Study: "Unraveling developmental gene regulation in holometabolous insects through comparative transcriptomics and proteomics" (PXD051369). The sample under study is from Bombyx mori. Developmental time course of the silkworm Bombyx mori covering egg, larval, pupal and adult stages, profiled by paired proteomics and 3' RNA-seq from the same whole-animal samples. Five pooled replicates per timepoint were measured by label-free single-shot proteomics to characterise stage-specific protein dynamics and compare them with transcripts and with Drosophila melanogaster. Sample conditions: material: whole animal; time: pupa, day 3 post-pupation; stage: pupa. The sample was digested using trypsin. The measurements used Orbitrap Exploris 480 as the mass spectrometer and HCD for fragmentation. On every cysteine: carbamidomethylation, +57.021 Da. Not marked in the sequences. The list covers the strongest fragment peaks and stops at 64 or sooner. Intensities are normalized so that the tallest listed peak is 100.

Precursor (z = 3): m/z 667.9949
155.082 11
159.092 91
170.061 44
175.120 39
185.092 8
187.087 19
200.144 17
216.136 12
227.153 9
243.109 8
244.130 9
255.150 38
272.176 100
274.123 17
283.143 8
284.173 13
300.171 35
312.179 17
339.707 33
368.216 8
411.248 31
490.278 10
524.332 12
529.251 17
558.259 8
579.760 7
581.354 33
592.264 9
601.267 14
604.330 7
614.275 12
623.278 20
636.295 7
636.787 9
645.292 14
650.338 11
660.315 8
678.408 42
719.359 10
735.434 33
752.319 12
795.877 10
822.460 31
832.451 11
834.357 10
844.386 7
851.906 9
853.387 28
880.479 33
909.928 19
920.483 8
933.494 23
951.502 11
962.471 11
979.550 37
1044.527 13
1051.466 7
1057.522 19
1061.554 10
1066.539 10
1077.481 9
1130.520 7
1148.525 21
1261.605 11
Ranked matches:
1. WISKEEYDESGPGIVHR	very strong, 99%
Modifications: none
Formula: C89H132N24O29
Calculated mass: 2000.9592 Da
Mass error: +1.8 ppm
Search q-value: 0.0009
Protein: Actin, muscle-type A1 (P07836)
Protein positions: 357-373
Organism: Bombyx mori
Neutral mass: 2000.963 Da
Peptide ends: one end was not made by the enzyme
Order not shown by the fragments: W1-I2, S3-Y7
Annotated peaks:
272.176 → a2
159.092 → Imm-W
678.408 → y6
175.120 → y1
300.171 → b2
339.707 → y6^2+
581.354 → y5
735.434 → y7
822.460 → y8
411.248 → y3
933.494 → y9-H2O
312.179 → y2
524.332 → y4
216.136 → SK internal
951.502 → y9
155.082 → GP internal
1066.539 → y10
851.906 → y15^2+
368.216 → y7^2+